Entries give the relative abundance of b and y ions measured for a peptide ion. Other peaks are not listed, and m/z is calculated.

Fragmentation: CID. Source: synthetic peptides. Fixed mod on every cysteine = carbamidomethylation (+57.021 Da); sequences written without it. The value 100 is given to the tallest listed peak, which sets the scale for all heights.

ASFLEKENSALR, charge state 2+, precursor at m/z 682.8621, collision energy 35
```
288.203|33 = y2
306.145|11 = b3
345.182|1 = y6²⁺
359.240|6 = y3
403.208|1 = b7²⁺
409.230|6 = y7²⁺
419.229|9 = b4
446.272|22 = y4
460.230|1 = b8²⁺
473.751|4 = y8²⁺
503.746|5 = b9²⁺
530.293|40 = y9²⁺
548.271|14 = b5
560.315|44 = y5
595.806|2 = b11²⁺
603.828|49 = y10²⁺
647.344|20 = y11²⁺
676.366|3 = b6
689.358|50 = y6
805.409|17 = b7
817.453|100 = y7
919.452|5 = b8
946.495|72 = y8
1006.484|2 = b9
1059.579|19 = y9
1077.521|2 = b10
1190.605|9 = b11
1206.648|3 = y10
```

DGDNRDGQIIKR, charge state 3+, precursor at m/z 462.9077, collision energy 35
```
152.111|1 = y2²⁺
173.056|7 = b2
175.119|13 = y1
208.653|3 = y3²⁺
265.195|15 = y4²⁺
279.617|1 = b5²⁺
288.083|8 = b3
303.214|23 = y2
329.224|2 = y5²⁺
337.130|1 = b6²⁺
357.735|100 = y6²⁺
365.641|4 = b7²⁺
415.248|4 = y7²⁺
416.298|84 = y3
429.670|11 = b8²⁺
486.212|6 = b9²⁺
493.299|6 = y8²⁺
529.382|56 = y4
542.755|3 = b10²⁺
550.320|52 = y9²⁺
558.227|13 = b5
606.802|1 = b11²⁺
607.834|34 = y10²⁺
636.344|8 = y11²⁺
657.441|3 = y5
673.254|65 = b6
714.462|2 = y6
730.275|7 = b7
829.489|1 = y7
858.334|29 = b8
971.418|7 = b9
1084.502|2 = b10
1212.597|1 = b11
```

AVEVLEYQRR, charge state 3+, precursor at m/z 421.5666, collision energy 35
```
166.114|1 = y2²⁺
171.113|7 = b2
175.119|1 = y1
300.155|1 = b3
311.675|1 = y4²⁺
331.220|1 = y2
376.196|1 = y5²⁺
399.224|1 = b4
432.738|4 = y6²⁺
459.279|1 = y3
482.272|6 = y7²⁺
512.308|1 = b5
546.793|100 = y8²⁺
596.328|2 = y9²⁺
622.342|1 = y4
641.350|1 = b6
```

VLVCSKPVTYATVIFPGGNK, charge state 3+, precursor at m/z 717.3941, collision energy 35
```
213.160|3 = b2
261.156|1 = y2
310.164|1 = y6²⁺
312.228|2 = b3
318.177|1 = y3
344.197|1 = b6²⁺
375.199|1 = y4
416.240|1 = y8²⁺
442.257|1 = b8²⁺
466.764|2 = y9²⁺
472.251|32 = y5
472.259|32 = b4
492.781|1 = b9²⁺
502.282|1 = y10²⁺
559.291|3 = b5
609.831|15 = b11²⁺
619.320|60 = y6
634.338|2 = y12²⁺
660.355|28 = b12²⁺
687.386|23 = b6
709.889|3 = b13²⁺
732.398|100 = y14²⁺
732.404|100 = y7
766.431|51 = b14²⁺
784.439|2 = b7
796.446|2 = y15²⁺
831.472|30 = y8
839.962|22 = y16²⁺
839.965|22 = b15²⁺
883.507|5 = b8
888.492|3 = b16²⁺
919.977|6 = y17²⁺
932.520|17 = y9
945.513|4 = b18²⁺
969.511|56 = y18²⁺
984.555|4 = b9
1002.535|4 = b19²⁺
1003.557|5 = y10
1026.053|4 = y19²⁺
1147.618|2 = b10
1166.620|1 = y11
1218.655|2 = b11
1267.668|1 = y12
1319.703|1 = b12
1366.737|1 = y13
1418.771|1 = b13
1531.855|1 = b14
1678.916|1 = y16
1678.924|1 = b15
```

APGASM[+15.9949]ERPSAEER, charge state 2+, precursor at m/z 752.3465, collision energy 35
```
226.119|3 = b3
297.156|1 = b4
304.162|98 = y2
384.188|2 = b5
422.717|8 = y7²⁺
487.239|6 = y8²⁺
504.241|3 = y4
531.223|2 = b6
536.248|1 = b11²⁺
560.756|3 = y9²⁺
591.273|3 = y5
639.791|8 = y11²⁺
660.266|21 = b7
665.291|9 = b13²⁺
668.302|100 = y12²⁺
688.326|56 = y6
716.828|7 = y13²⁺
816.367|28 = b8
844.427|48 = y7
913.420|2 = b9
973.470|1 = y8
1000.452|2 = b10
1071.489|3 = b11
1200.531|98 = b12
1207.537|1 = y10
1329.574|30 = b13
1335.596|1 = y12
```

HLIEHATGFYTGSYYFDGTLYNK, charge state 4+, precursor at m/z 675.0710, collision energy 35
```
247.142|1 = b4²⁺
261.156|23 = y2
269.155|1 = y4²⁺
287.152|1 = b8³⁺
315.672|7 = b5²⁺
336.175|1 = b9³⁺
348.190|4 = y6²⁺
351.190|2 = b6²⁺
364.234|1 = b3
390.529|13 = b10³⁺
401.714|6 = b7²⁺
405.703|2 = y7²⁺
424.212|50 = b11³⁺
424.219|50 = y3
430.225|1 = b8²⁺
443.219|7 = b12³⁺
472.230|6 = b13³⁺
479.237|47 = y8²⁺
493.277|7 = b4
503.759|13 = b9²⁺
537.303|16 = y4
560.769|28 = y9²⁺
585.291|10 = b10²⁺
629.962|23 = b16³⁺
630.336|100 = b5
635.814|18 = b11²⁺
638.351|24 = y5
642.301|20 = y10²⁺
664.325|57 = b12²⁺
685.817|1 = y11²⁺
687.311|13 = b18³⁺
695.372|48 = y6
701.373|8 = b6
720.994|21 = b19³⁺
735.669|7 = y19³⁺
758.688|23 = b20³⁺
764.851|8 = y13²⁺
778.683|2 = y20³⁺
802.421|11 = b7
810.399|66 = y7
816.378|8 = y21³⁺
846.383|10 = y14²⁺
851.057|23 = b22³⁺
859.442|4 = b8
870.904|71 = b15²⁺
919.917|7 = y15²⁺
944.439|5 = b16²⁺
948.428|1 = y16²⁺
957.468|63 = y8
1001.952|2 = b17²⁺
1006.510|2 = b9
1034.470|5 = y18²⁺
1103.000|5 = y19²⁺
1120.531|17 = y9
1137.529|37 = b20²⁺
1167.521|1 = y20²⁺
1169.574|1 = b10
1224.063|1 = y21²⁺
1270.621|1 = b11
1283.594|1 = y10
```

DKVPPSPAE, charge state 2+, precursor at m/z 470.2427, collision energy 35
```
148.060|1 = y1
219.098|1 = y2
244.129|21 = b2
269.155|1 = b5²⁺
316.150|13 = y3
343.198|56 = b3
361.198|1 = b7²⁺
396.716|5 = b8²⁺
403.182|5 = y4
440.250|9 = b4
500.235|9 = y5
537.303|1 = b5
597.288|100 = y6
624.335|15 = b6
696.356|29 = y7
721.388|1 = b7
792.425|5 = b8
824.451|1 = y8
```

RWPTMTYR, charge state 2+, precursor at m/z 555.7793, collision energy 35
```
175.119|17 = y1
336.668|1 = b5²⁺
338.182|5 = y2
343.188|15 = b2
384.689|2 = y6²⁺
387.192|3 = b6²⁺
439.230|3 = y3
440.240|2 = b3
468.723|1 = b7²⁺
477.729|4 = y7²⁺
541.288|8 = b4
570.270|5 = y4
671.318|4 = y5
672.329|24 = b5
768.371|94 = y6
773.376|34 = b6
936.440|46 = b7
954.450|100 = y7
```

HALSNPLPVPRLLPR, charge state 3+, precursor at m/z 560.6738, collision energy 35
```
175.119|1 = y1
193.132|1 = y3²⁺
209.103|16 = b2
262.135|1 = b5²⁺
272.172|1 = y2
310.661|1 = b6²⁺
322.187|3 = b3
367.203|1 = b7²⁺
376.250|1 = y6²⁺
385.256|1 = y3
409.219|1 = b4
425.785|1 = y7²⁺
465.264|1 = b9²⁺
474.311|3 = y8²⁺
498.340|1 = y4
513.790|1 = b10²⁺
523.262|8 = b5
530.853|1 = y9²⁺
579.380|20 = y10²⁺
620.315|1 = b6
636.401|10 = y11²⁺
648.383|1 = b12²⁺
654.441|1 = y5
679.917|37 = y12²⁺
704.925|1 = b13²⁺
733.399|2 = b7
736.459|100 = y13²⁺
751.494|1 = y6
771.978|51 = y14²⁺
830.452|1 = b8
850.562|1 = y7
929.520|1 = b9
947.615|1 = y8
1157.752|1 = y10
1182.674|1 = b11
1271.795|1 = y11
```